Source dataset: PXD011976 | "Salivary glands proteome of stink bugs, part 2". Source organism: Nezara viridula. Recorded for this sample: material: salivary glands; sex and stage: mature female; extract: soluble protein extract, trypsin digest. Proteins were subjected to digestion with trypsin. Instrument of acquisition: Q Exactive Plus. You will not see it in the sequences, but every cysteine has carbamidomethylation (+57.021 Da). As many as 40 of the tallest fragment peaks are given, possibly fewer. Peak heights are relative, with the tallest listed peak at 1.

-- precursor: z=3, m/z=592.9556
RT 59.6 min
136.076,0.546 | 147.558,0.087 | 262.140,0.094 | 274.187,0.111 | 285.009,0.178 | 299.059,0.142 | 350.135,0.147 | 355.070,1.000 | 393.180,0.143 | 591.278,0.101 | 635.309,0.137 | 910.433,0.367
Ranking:
1) LQDAYYIFQELMDK	90%
Modified residues: none
Formula: C82H121N17O25S
Error: +0.5 ppm
Matched intensity: 50%
Cleavages seen: 5 of 13
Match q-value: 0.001
Protein: Coatomer subunit epsilon (NEZAVI_LOCUS15253, A0A9P0HRA5)
Residues: 190-203
Measured neutral mass: 1775.845 Da
Order not fixed by the main ion series: L1-Y5, Y6-I7, F8-Q9, E10-L11, D13-K14
Identified fragments:
imm(Y)	136.076
y7+	910.433
internal DAY	350.135
y3+	393.180
y5+	635.309
b5+	591.278
y2+	262.140